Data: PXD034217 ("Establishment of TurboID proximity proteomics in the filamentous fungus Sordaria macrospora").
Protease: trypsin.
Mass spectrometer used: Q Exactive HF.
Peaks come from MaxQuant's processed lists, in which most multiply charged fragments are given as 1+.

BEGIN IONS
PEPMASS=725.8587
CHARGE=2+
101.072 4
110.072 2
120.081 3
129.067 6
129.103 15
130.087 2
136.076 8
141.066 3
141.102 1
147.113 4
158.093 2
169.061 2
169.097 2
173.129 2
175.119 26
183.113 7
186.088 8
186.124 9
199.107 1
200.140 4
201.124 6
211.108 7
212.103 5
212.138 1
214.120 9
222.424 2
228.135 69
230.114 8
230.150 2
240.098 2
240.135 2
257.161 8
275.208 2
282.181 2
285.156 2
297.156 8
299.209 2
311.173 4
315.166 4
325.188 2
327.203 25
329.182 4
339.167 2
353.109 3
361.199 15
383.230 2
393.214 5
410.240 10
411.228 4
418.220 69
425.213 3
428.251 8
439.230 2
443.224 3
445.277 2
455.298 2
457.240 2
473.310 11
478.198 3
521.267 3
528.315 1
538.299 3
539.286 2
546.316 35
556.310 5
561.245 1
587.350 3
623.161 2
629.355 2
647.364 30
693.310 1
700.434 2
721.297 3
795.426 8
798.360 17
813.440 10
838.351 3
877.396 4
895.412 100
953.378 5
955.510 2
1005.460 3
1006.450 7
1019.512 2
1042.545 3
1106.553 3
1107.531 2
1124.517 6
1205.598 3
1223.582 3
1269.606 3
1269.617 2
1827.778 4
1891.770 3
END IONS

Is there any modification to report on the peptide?
Modified: yes (trioxidation on C7).

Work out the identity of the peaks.
101.072 is imm. Q; 158.093 is y1-NH3; 173.129 is internal VT-CO; 175.119 is y1; 183.113 is internal VT-H2O; 186.124 is internal KG; 200.140 is a2; 201.124 is internal VT; 211.108 is b2-NH3; 212.103 is internal TQ-H2O; 212.138 is internal TK-H2O; 214.120 is internal NV; 228.135 is b2; 230.114 is internal TQ; 230.150 is internal TK; 297.156 is internal NVT-H2O; 299.209 is a3; 311.173 is internal VTQ-H2O; 315.166 is internal NVT; 327.203 is b3; 329.182 is internal VTQ; 361.199 is y2; 410.240 is b4-H2O; 411.228 is b4-NH3; 418.220 is y3; 428.251 is b4; 443.224 is internal NVTQ; 478.198 is internal PC(triox)TK; 528.315 is a5; 538.299 is b5-H2O; 539.286 is b5-NH3; 546.316 is y4; 556.310 is b5; 629.355 is y5-H2O; 647.364 is y5; 721.297 is internal PC(triox)TKGW; 798.360 is y6; 877.396 is y7-H2O; 895.412 is y7; 1005.460 is y8-H2O; 1006.450 is y8-NH3; 1124.517 is y9; 1223.582 is y10

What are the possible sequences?
INVTQPC(triox)TKGWR
Confidence: high

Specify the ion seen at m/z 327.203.
Peak m/z 327.203 -> b3: the first 3 residues (INV), charge 1+.

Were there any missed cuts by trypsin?
1 altogether: after K9.

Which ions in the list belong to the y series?
y1, y2, y3, y4, y5, y6, y7, y9 and y10.